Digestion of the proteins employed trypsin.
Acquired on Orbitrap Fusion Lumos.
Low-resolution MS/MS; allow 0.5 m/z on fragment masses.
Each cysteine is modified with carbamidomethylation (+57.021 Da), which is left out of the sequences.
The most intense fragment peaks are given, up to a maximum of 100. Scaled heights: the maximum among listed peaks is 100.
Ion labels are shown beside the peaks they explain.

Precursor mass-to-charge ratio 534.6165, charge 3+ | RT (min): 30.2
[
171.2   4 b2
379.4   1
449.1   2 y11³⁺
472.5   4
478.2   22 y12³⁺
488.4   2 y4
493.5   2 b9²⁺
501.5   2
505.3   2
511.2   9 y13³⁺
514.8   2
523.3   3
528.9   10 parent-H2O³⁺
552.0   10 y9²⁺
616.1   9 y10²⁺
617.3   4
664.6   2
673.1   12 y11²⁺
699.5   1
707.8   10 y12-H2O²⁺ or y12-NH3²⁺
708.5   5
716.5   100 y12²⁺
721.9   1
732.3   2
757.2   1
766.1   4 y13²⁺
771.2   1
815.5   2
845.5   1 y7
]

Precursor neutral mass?
1600.828 Da, obtained as 3 × (m/z − 1.00728).

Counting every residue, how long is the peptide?
The peptide is 14 residues long.

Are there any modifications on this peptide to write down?
No, there is none to report.

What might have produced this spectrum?
AVSNKTRIDEANQR, probability 0.99

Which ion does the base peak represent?
The identity of the m/z 716.5 peak is y12²⁺: the last 12 residues (SNKTRIDEANQR), charge 2+.

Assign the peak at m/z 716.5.
m/z 716.5 is assigned as y12²⁺, that is, the last 12 residues (SNKTRIDEANQR), charge 2+.

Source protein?
Multifunctional fusion protein (SNAP25, A0A6J0UT97), residues 185 to 198.

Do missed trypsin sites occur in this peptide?
Yes, 2: after K5 and R7.